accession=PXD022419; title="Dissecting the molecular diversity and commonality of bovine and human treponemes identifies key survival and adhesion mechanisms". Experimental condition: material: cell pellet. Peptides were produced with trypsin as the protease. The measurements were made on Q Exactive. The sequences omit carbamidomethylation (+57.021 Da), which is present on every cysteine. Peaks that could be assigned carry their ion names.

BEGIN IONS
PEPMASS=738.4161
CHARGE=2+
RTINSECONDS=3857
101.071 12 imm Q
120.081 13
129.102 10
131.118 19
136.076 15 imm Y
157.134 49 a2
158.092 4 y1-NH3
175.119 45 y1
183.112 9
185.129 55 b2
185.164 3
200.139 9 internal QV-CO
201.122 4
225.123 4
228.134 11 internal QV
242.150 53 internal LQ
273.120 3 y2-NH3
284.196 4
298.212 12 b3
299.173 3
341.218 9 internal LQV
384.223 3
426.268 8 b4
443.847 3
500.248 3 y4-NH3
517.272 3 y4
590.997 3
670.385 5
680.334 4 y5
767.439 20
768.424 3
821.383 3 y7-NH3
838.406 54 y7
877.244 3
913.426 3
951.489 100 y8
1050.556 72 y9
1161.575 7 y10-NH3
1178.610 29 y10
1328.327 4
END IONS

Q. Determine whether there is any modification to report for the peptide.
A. No modifications to list.

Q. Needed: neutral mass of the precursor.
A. 1474.818 Da, where the mass equals 2 times (m/z − 1.00728).

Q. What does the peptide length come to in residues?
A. The peptide has 13 residues.

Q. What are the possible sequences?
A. AILQVLTGYNIDR (firm, 99%)